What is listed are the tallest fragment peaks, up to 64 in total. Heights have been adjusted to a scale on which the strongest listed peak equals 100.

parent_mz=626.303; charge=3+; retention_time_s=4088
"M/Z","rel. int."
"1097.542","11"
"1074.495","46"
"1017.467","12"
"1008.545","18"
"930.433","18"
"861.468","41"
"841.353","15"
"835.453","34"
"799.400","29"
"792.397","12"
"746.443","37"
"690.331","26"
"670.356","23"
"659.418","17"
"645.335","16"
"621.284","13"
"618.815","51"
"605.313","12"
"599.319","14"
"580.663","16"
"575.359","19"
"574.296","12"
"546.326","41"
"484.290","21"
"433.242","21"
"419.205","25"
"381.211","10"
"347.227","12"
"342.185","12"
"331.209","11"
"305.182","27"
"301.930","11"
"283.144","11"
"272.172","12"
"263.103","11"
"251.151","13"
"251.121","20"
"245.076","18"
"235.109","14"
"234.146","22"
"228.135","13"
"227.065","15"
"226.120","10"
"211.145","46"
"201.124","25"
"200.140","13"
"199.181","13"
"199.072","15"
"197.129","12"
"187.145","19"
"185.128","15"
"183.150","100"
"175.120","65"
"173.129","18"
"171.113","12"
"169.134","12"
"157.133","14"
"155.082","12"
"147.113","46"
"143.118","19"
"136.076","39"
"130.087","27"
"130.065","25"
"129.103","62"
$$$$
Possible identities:
- PIMFSGGIGSMEADHISK (prob. 0.99)
Share of listed intensity explained: 37%
Cleavages seen: 13 of 17
Measured neutral mass: 1875.887 Da
Identified fragments: 129.10 [y1-H2O], 130.09 [y1-NH3], 147.11 [y1], 183.15 [a2], 211.15 [b2], 228.14 [int(GGI)], 234.15 [y2], 342.19 [b3], 347.23 [y3], 484.29 [y4], 599.32 [y5], 670.36 [y6], 690.33 [b7], 799.40 [y7], 930.43 [y8], 1017.47 [y9], 1074.50 [y10]

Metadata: The sample originates from Homo sapiens. The sample: treatment: vehicle (DMSO); time: 7 h; method: label-free. The proteins had been digested by trypsin. How were the ions fragmented? By HCD.